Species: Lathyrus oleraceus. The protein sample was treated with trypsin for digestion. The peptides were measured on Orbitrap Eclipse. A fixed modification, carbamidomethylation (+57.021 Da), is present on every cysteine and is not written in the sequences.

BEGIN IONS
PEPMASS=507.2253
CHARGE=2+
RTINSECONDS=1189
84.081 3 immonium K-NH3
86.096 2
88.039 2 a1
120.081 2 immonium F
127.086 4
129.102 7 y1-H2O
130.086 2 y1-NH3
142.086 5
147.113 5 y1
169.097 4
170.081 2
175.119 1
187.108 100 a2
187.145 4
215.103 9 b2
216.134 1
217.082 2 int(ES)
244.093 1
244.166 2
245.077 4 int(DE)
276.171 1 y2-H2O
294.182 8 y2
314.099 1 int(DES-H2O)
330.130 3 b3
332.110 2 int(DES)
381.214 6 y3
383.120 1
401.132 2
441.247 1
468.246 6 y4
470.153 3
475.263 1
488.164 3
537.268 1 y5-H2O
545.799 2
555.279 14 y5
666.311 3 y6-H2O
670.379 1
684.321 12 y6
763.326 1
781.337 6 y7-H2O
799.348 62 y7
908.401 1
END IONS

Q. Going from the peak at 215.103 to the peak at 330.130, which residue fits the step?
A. Taking the difference yields 115.027, in agreement with aspartate (D), residue mass 115.027.

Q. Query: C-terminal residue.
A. K, that is, lysine.

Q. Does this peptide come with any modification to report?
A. No modification to report.

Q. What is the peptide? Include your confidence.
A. DVDESSSFK
Conf.: confident, 99%

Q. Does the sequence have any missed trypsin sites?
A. None.

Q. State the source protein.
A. Protein TIC 40, chloroplastic (TIC40, Q8GT66, Pisum sativum), residues 245 to 253 (shared; other genes: 1).